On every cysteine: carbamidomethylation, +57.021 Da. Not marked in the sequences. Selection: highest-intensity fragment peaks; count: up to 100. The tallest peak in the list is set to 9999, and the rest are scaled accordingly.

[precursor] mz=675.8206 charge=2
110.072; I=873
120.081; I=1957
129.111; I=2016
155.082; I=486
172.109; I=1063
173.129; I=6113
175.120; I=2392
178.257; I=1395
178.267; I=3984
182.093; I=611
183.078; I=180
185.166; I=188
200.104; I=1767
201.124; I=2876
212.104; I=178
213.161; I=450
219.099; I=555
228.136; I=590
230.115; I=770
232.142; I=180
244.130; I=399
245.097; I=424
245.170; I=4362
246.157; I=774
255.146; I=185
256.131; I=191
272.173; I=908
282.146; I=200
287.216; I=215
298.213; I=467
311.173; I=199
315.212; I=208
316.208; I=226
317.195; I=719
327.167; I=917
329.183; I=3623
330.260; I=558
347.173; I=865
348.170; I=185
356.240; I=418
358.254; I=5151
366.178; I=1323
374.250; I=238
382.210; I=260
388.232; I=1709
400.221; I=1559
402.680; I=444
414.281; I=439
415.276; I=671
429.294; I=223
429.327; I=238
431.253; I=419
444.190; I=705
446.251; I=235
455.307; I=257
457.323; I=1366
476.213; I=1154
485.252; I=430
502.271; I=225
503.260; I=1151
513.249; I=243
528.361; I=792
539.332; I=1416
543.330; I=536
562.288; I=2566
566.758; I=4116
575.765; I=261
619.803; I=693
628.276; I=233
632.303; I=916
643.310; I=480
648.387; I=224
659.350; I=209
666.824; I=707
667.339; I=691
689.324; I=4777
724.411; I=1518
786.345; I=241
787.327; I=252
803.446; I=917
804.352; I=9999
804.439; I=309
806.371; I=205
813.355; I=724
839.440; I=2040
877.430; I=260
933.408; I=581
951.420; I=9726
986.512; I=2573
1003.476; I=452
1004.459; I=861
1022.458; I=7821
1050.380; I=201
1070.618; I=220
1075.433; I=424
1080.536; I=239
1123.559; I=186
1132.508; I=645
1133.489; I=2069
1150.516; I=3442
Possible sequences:
  TVQAFN[+0.9840]GEDAAAR | confident, 99%
Mods: deamidation on N6
Precursor error: +4.1 ppm
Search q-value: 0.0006
From protein: Probable multidrug ABC transporter, ATP-binding protein (RHE_CH03507, Q2K4H3)
Position in protein: 196-208
Organism: Rhizobium etli
Precursor neutral mass: 1349.627 Da
Assignments: 120.081 (imm(F)), 172.109 (int(QA-CO)), 173.129 (a2), 175.120 (y1), 200.104 (int(QA)), 201.124 (b2), 228.136 (int(VQ)), 246.157 (y2), 311.173 (b3-H2O), 317.195 (y3), 329.183 (b3), 347.173 (int(QAF)), 382.210 (b4-H2O), 388.232 (y4), 400.221 (b4), 402.680 (y8^2), 476.213 (y9^2), 485.252 (y5-H2O), 503.260 (y5), 566.758 (y11-H2O^2), 575.765 (y11^2), 632.303 (y6), 689.324 (y7), 786.345 (y8-H2O), 787.327 (y8-NH3), 804.352 (y8), 933.408 (y9-H2O), 951.420 (y9), 1022.458 (y10), 1132.508 (y11-H2O), 1133.489 (y11-NH3), 1150.516 (y11)

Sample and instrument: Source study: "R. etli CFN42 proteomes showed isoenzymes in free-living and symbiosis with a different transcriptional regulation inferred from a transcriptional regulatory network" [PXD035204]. The sample was obtained from Rhizobium etli CFN 42. Recorded for this sample: strain: CFN42; material: bacteroids from root nodules; setting: symbiosis with Phaseolus vulgaris; time: 18 days post-inoculation. The proteins were cleaved with trypsin. Fragmentation by HCD; spectra measured on LTQ.